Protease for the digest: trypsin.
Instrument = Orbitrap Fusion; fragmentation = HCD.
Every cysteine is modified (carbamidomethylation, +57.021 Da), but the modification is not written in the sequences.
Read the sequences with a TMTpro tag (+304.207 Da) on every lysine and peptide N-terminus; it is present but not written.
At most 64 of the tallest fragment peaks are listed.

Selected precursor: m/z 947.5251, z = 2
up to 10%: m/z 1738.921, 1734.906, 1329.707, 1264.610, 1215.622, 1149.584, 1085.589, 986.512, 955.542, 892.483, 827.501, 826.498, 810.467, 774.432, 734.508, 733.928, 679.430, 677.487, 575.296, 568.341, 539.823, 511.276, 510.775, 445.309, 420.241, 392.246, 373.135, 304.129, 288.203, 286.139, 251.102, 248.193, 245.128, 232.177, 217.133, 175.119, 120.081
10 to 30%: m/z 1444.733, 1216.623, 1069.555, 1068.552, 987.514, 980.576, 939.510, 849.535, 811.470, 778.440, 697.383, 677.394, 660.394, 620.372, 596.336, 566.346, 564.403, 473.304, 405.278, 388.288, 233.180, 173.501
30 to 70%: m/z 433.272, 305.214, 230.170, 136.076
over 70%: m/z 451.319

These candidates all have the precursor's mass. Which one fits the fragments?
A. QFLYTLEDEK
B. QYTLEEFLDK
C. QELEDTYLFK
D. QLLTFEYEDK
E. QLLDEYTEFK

Candidate B.

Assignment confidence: 0.99
Matched peaks: y1 = 451.319 | y2 = 566.346 | y3 = 679.430 | y4 = 826.498 | y5 = 955.542 | b1 = 433.272 | b2 = 596.336 | b3 = 697.383 | b4 = 810.467 | b5 = 939.510 | b6 = 1068.552 | b7 = 1215.622 | a1 = 405.278 | a2 = 568.341 | imm. F = 120.081 | imm. Y = 136.076 | intact tag = 305.214 | b6 13C = 1069.555